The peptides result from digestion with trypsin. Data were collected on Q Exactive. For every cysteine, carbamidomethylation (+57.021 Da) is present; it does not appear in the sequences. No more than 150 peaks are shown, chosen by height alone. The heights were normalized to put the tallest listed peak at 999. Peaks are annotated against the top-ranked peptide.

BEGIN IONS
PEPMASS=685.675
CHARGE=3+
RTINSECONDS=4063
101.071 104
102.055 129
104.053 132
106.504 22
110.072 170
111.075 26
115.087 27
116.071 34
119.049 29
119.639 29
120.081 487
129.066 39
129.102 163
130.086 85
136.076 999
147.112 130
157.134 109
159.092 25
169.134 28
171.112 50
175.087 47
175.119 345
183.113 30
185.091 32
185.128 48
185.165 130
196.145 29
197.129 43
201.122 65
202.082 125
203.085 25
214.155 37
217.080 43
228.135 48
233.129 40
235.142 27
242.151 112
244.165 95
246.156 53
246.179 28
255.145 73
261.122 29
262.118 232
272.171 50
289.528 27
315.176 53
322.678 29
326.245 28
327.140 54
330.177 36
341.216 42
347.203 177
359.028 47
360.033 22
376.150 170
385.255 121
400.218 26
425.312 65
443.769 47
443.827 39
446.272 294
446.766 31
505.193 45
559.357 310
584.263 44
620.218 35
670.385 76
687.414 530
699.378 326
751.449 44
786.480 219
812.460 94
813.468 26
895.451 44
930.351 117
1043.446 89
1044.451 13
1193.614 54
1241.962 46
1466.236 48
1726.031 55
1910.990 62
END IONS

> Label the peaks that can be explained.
[(175.119, "y(1)"), (246.156, "y(2)"), (347.203, "y(3)"), (446.272, "y(4)"), (559.357, "y(5)"), (687.414, "y(6)"), (786.480, "y(7)"), (1193.614, "y(10)"), (185.128, "b(2)"), (330.177, "y(3)-17"), (670.385, "y(6)-17"), (584.263, "b(6)-18"), (157.134, "a(2)"), (183.113, "int(VT-18)"), (201.122, "int(VT)"), (202.082, "int(SN)"), (214.155, "int(QL-28)"), (228.135, "int(VQ)"), (233.129, "int(PY-28)"), (242.151, "int(QL)"), (261.122, "int(PY)"), (341.216, "int(VQL)"), (376.150, "int(DPY)"), (505.193, "int(PYDE)"), (101.071, "Imm-Q"), (102.055, "Imm-E"), (136.076, "Imm-Y"), (203.085, "int(SN) iso1")]

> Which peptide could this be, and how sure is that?
- LATSNDPYDEYVQLVTAR (99%)

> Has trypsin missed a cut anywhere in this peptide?
Zero.

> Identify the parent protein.
Tetratricopeptide repeat protein (FUT82_04095, A0A0B7GWY1, Treponema phagedenis), residues 105 to 122.